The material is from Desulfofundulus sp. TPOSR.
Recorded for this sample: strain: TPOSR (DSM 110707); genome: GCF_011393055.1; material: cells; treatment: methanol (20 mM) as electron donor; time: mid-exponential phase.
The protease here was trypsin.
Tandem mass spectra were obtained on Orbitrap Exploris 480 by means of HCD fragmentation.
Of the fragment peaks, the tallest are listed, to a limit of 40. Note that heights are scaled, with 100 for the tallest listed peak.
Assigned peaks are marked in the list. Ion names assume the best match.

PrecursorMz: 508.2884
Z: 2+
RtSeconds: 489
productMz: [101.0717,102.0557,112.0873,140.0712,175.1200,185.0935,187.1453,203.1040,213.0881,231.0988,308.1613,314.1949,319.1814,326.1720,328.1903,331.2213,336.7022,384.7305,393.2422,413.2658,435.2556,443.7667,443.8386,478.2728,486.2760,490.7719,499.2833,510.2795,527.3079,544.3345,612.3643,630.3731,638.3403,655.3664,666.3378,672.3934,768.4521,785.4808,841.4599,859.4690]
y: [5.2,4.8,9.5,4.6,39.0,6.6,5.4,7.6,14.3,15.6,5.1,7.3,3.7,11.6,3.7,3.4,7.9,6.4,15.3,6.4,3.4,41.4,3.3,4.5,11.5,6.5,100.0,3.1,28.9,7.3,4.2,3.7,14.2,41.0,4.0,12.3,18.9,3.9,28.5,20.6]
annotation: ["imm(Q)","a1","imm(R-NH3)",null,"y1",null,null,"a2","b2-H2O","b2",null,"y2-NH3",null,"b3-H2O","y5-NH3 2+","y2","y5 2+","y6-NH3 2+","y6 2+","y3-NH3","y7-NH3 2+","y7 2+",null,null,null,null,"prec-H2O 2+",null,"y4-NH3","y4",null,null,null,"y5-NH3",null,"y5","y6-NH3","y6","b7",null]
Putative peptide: ETIQNVRR
How sure: firm
PTMs: none
Formula: C41H74N16O14
Precursor error: +5.1 ppm
Backbone bonds with an ion: 6 of 7
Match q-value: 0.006
Observed mass: 1014.562 Da
Residues whose order the peaks leave open: N5-V6